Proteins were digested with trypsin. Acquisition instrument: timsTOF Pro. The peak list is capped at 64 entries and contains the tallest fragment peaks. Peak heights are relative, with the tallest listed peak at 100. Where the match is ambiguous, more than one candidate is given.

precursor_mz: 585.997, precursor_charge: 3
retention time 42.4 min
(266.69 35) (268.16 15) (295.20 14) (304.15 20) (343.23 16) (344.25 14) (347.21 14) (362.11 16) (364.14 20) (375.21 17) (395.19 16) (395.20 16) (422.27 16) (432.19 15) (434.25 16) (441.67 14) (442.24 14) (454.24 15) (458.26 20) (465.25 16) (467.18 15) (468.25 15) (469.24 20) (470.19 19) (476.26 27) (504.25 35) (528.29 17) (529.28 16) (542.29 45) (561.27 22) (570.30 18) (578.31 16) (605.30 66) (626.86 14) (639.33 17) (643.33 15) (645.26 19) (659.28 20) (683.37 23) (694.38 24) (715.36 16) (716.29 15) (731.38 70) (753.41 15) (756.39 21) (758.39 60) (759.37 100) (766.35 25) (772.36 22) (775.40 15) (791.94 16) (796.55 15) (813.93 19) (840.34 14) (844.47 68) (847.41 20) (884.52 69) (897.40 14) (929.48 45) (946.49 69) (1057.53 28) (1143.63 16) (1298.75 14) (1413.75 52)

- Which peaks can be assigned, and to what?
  {"y4": 458.26, "y8": 884.52, "y12++": 626.86, "b3 +FRA": 375.21, "b4 +E": 504.25, "b5 +T": 605.30, "b7 +PG": 759.37, "b9 +IG": 929.48, "b9++": 465.25, "b10 +Q": 1057.53, "b10++": 529.28, "b13 +IKD": 1413.75, "y8-NH3++": 434.25, "a4": 476.26, "a7": 731.38}

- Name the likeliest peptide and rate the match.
  FRAETPGIGQIKDPVK, probability 0.99

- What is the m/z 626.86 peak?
  m/z: 626.86 | Ion: y12++ | Description: the last 12 residues (TPGIGQIKDPVK), charge 2+

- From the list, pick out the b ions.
  b3, b4, b5, b7, b9, b10 and b13.

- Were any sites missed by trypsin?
  2, namely after R2 and K12.